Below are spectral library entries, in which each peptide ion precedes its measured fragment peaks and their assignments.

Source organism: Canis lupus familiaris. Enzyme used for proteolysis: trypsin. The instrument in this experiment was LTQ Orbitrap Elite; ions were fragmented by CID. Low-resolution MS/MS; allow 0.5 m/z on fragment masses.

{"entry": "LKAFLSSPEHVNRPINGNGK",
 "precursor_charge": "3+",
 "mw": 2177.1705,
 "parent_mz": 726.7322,
 "mzs": [242.16, 313.25, 375.41, 460.31, 488.52, 539.88, 573.32, 574.39, 595.51, 603.55, 617.01, 626.00, 631.27, 634.96, 640.66, 642.46, 646.70, 648.95, 651.21, 660.48, 671.53, 677.72, 678.85, 679.61, 681.22, 683.40, 687.08, 689.13, 689.98, 699.27, 700.46, 706.97, 708.51, 709.40, 711.07, 715.23, 716.43, 717.56, 747.38, 751.22, 760.12, 761.01, 785.74, 794.68, 795.35, 803.61, 804.46, 851.77, 860.23, 861.10, 894.26, 924.56, 925.50, 933.76, 934.48, 951.78, 960.33, 961.08, 969.22, 969.99, 970.63, 1025.30, 1039.07, 1120.51],
 "intensities": [0.03, 0.02, 0.02, 0.02, 0.03, 0.02, 0.04, 0.02, 0.02, 0.07, 0.02, 0.04, 0.02, 0.02, 0.04, 0.02, 0.05, 0.02, 0.02, 0.02, 0.02, 0.03, 0.02, 0.02, 0.02, 0.05, 0.02, 0.12, 0.05, 0.05, 0.02, 0.04, 0.05, 0.09, 0.04, 0.06, 0.08, 0.08, 0.02, 0.02, 0.07, 0.03, 0.02, 0.04, 0.02, 0.29, 0.13, 0.04, 0.22, 0.10, 0.02, 0.03, 0.02, 0.27, 0.12, 0.02, 0.09, 0.09, 1.00, 0.23, 0.13, 0.02, 0.02, 0.02],
 "ion": ["b2", "", "", "b4", "", "", "b5", "b5+i", "", "y11^2", "", "", "", "", "", "", "", "", "", "b6", "", "", "", "", "", "", "", "y19^3", "", "y7", "y7+i", "", "", "", "", "", "y13^2", "", "", "", "y14^2", "", "", "", "", "y15^2", "", "", "y16^2", "", "", "", "", "y17^2", "", "", "y18-18^2 or y18-17^2", "", "y18^2 or y9", "", "", "", "", ""]}
Match confidence: 99%

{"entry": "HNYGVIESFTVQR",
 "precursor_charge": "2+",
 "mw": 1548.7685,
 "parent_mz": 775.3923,
 "mzs": [397.17, 398.18, 503.24, 526.29, 554.38, 571.20, 629.67, 650.01, 652.52, 653.47, 660.30, 675.09, 679.34, 682.40, 684.42, 687.26, 692.31, 704.90, 708.22, 708.86, 717.54, 718.38, 721.49, 732.22, 734.91, 735.65, 737.21, 738.27, 739.62, 743.29, 745.25, 746.25, 747.38, 748.65, 749.81, 751.02, 751.93, 753.67, 754.40, 755.75, 757.59, 758.52, 763.66, 766.36, 767.17, 794.55, 803.81, 819.46, 823.47, 846.67, 858.56, 865.45, 866.39, 867.82, 917.51, 968.64, 979.50, 980.58, 1135.58, 1136.69, 1298.71, 1299.71, 1323.65, 1376.57],
 "intensities": [0.31, 0.16, 0.15, 0.21, 0.17, 0.18, 0.14, 0.15, 0.16, 0.18, 0.16, 0.23, 0.18, 0.17, 0.18, 0.21, 0.15, 0.22, 0.16, 0.15, 0.54, 0.24, 0.20, 0.18, 0.18, 0.17, 0.53, 0.18, 0.69, 0.30, 0.38, 0.67, 0.16, 0.44, 0.21, 0.15, 0.21, 0.32, 0.27, 0.35, 1.00, 0.22, 0.23, 0.70, 0.44, 0.18, 0.15, 0.19, 0.21, 0.16, 0.16, 0.18, 0.47, 0.35, 0.33, 0.15, 0.61, 0.29, 0.51, 0.32, 0.56, 0.26, 0.18, 0.15],
 "ion": ["b3-18", "", "y4", "", "", "b5", "", "y11^2", "", "", "", "", "", "", "b6", "", "", "", "", "", "", "", "", "", "", "", "y6", "y6+i", "", "", "", "", "", "", "", "", "", "", "", "", "", "", "", "precursor-18^2", "", "", "", "", "", "", "", "", "y7", "", "", "", "y8", "y8+i", "y10", "y10+i", "y11", "y11+i", "", ""]}
Match confidence: 99%

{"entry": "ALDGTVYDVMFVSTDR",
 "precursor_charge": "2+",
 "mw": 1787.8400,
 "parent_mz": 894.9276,
 "mzs": [478.27, 539.40, 577.45, 649.97, 671.03, 715.51, 720.28, 724.47, 725.36, 730.61, 770.78, 777.95, 784.63, 790.42, 791.11, 794.07, 809.53, 814.86, 821.09, 829.51, 832.04, 835.50, 841.78, 846.27, 854.53, 855.50, 856.61, 859.56, 862.82, 870.46, 873.04, 877.30, 878.49, 882.88, 916.64, 954.70, 955.69, 961.13, 963.89, 991.70, 995.58, 1022.55, 1047.69, 1059.30, 1065.69, 1069.76, 1070.69, 1075.13, 1111.35, 1121.96, 1126.30, 1180.73, 1185.10, 1185.89, 1210.29, 1212.66, 1232.73, 1233.81, 1293.73, 1311.93, 1331.77, 1332.82, 1398.84, 1467.87],
 "intensities": [0.44, 0.30, 0.12, 0.09, 0.06, 0.07, 0.08, 0.46, 0.09, 0.07, 0.17, 0.08, 0.08, 0.10, 0.07, 0.14, 0.11, 0.14, 0.09, 0.13, 0.13, 0.12, 0.07, 0.07, 0.06, 0.41, 0.07, 0.11, 0.08, 0.08, 0.09, 0.35, 0.07, 0.11, 0.08, 0.14, 0.08, 0.06, 0.09, 0.09, 0.07, 0.08, 0.09, 0.08, 0.22, 0.43, 0.07, 0.08, 0.09, 0.07, 0.14, 0.11, 0.15, 0.06, 0.06, 0.08, 1.00, 0.45, 0.13, 0.20, 0.25, 0.14, 0.13, 0.08],
 "ion": ["y4", "b6-18", "y5", "", "", "", "", "y6", "y6+i", "", "", "", "", "", "", "y14-18^2", "", "", "", "", "", "b8", "", "", "", "y7", "y7+i", "y15^2", "", "", "", "", "", "", "b9-18", "y8", "y8+i", "", "", "", "", "", "b10-18", "", "b10", "y9", "y9+i", "", "", "", "", "", "", "", "", "b11", "y10", "y10+i", "b12-18", "", "y11", "y11+i", "b13", ""]}
Match confidence: 99%

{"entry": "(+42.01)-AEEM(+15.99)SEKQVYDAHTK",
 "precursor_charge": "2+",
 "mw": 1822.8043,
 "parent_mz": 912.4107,
 "mzs": [438.30, 456.30, 457.20, 519.29, 571.33, 588.56, 653.53, 686.10, 717.42, 727.24, 734.47, 743.19, 757.06, 775.05, 782.54, 789.25, 791.56, 807.46, 816.57, 825.72, 833.57, 839.60, 841.45, 846.97, 848.28, 855.03, 859.18, 860.46, 861.29, 862.58, 863.71, 868.40, 871.73, 872.46, 877.58, 880.62, 881.59, 882.52, 883.48, 885.11, 885.87, 886.80, 888.21, 890.50, 894.21, 894.87, 895.53, 896.38, 897.29, 900.24, 903.65, 944.65, 961.49, 962.45, 1065.13, 1089.68, 1090.67, 1091.51, 1218.75, 1304.63, 1305.58, 1368.53, 1369.65, 1440.64],
 "intensities": [0.06, 0.09, 0.04, 0.03, 0.03, 0.03, 0.03, 0.03, 0.03, 0.03, 0.05, 0.03, 0.03, 0.03, 0.03, 0.03, 0.05, 0.04, 0.07, 0.04, 0.09, 0.09, 0.05, 0.03, 0.08, 0.03, 0.05, 0.04, 0.05, 0.03, 0.03, 0.04, 0.29, 0.04, 0.03, 1.00, 0.03, 0.06, 0.03, 0.06, 0.03, 0.03, 0.04, 0.05, 0.11, 0.18, 0.04, 0.03, 0.04, 0.04, 0.10, 0.04, 0.05, 0.03, 0.06, 0.06, 0.04, 0.03, 0.03, 0.04, 0.04, 0.15, 0.04, 0.03],
 "ion": ["y4-18", "y4", "", "b4", "y5", "", "", "", "", "", "y6", "", "", "", "", "", "", "", "", "", "y7", "b14^2", "", "", "", "", "", "", "", "", "", "", "", "", "", "", "", "", "", "", "", "", "", "", "", "", "", "", "", "", "precursor-18^2", "", "y8", "y8+i", "", "y9", "", "", "y10", "", "", "b11", "b11+i", ""]}
Match confidence: 99%

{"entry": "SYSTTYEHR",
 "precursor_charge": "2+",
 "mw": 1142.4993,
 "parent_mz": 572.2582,
 "mzs": [223.06, 251.12, 290.08, 312.23, 338.26, 353.12, 356.32, 390.25, 403.67, 421.12, 424.23, 429.18, 441.19, 447.32, 453.20, 466.26, 468.79, 471.64, 476.15, 486.22, 503.08, 510.41, 520.37, 522.34, 523.55, 526.24, 528.65, 529.28, 531.33, 542.00, 547.24, 548.89, 549.97, 552.54, 554.10, 555.09, 555.76, 557.31, 559.88, 563.56, 564.32, 565.60, 578.71, 604.24, 605.35, 660.22, 701.77, 705.41, 706.33, 726.56, 731.38, 766.18, 771.52, 788.26, 789.36, 806.27, 807.28, 857.50, 858.57, 871.53, 872.79, 875.96, 893.44, 894.43],
 "intensities": [0.14, 0.12, 0.04, 0.14, 0.04, 0.04, 0.05, 0.04, 0.06, 0.06, 0.05, 0.06, 0.07, 0.26, 0.04, 0.09, 0.06, 0.05, 0.06, 0.08, 0.15, 0.05, 0.05, 0.07, 0.10, 0.06, 0.05, 0.05, 0.06, 0.12, 0.05, 0.11, 0.08, 0.04, 0.19, 0.24, 0.09, 0.11, 0.06, 1.00, 0.74, 0.06, 0.04, 0.14, 0.04, 0.07, 0.04, 0.16, 0.06, 0.08, 0.06, 0.09, 0.04, 0.05, 0.06, 0.23, 0.12, 0.07, 0.12, 0.06, 0.05, 0.06, 0.31, 0.21],
 "ion": ["a2", "b2", "", "y2", "b3", "", "", "", "y6^2", "b4-18", "y3-17", "", "y3", "y7^2", "", "", "", "", "", "", "", "", "", "b5-18", "", "", "", "", "", "", "", "", "", "", "", "", "", "", "", "precursor-18^2", "", "", "", "y4", "y4+i", "", "", "y5", "y5+i", "", "", "", "", "", "y6-17", "y6", "y6+i", "", "", "", "", "", "y7", "y7+i"]}
Match confidence: 99%

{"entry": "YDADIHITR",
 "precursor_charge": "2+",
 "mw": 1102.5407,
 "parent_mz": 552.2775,
 "mzs": [223.00, 233.16, 244.27, 251.13, 264.28, 276.20, 277.17, 279.08, 320.25, 322.26, 371.20, 378.08, 389.31, 413.44, 414.47, 423.51, 430.35, 439.30, 445.75, 451.79, 465.10, 466.26, 470.91, 481.34, 495.91, 507.38, 508.29, 513.08, 514.27, 516.38, 518.70, 521.55, 522.52, 526.36, 527.42, 529.76, 533.15, 533.83, 535.45, 537.52, 538.18, 540.96, 543.54, 544.29, 545.93, 566.51, 578.41, 639.40, 680.35, 681.77, 697.65, 711.78, 712.55, 715.47, 716.42, 754.51, 764.01, 810.48, 825.51, 826.56, 828.63, 829.50, 929.49, 955.87],
 "intensities": [0.08, 0.11, 0.05, 0.09, 0.05, 0.18, 0.07, 0.19, 0.09, 0.06, 0.05, 0.09, 0.36, 0.72, 0.05, 0.05, 0.10, 0.12, 0.05, 0.07, 0.13, 0.11, 0.14, 0.05, 0.08, 0.06, 0.07, 0.09, 0.09, 0.07, 0.08, 0.07, 0.10, 0.52, 0.07, 0.06, 0.07, 0.07, 0.07, 0.11, 0.05, 0.15, 1.00, 0.12, 0.07, 0.07, 0.05, 0.20, 0.08, 0.04, 0.05, 0.08, 0.07, 0.15, 0.06, 0.24, 0.08, 0.08, 0.38, 0.07, 0.10, 0.06, 0.09, 0.07],
 "ion": ["", "", "", "a2", "", "y2", "", "b2", "y5^2", "a3", "y3-18", "", "y3", "y7^2", "", "", "", "", "", "", "", "", "y8^2", "", "", "", "y4-18", "", "", "", "", "", "", "y4", "y4+i", "", "", "", "", "", "", "", "precursor-18^2", "", "", "", "b5", "y5", "", "", "", "", "", "b6", "b6+i", "y6", "", "b7-18", "y7", "y7+i", "", "", "b8", ""]}
Match confidence: 99%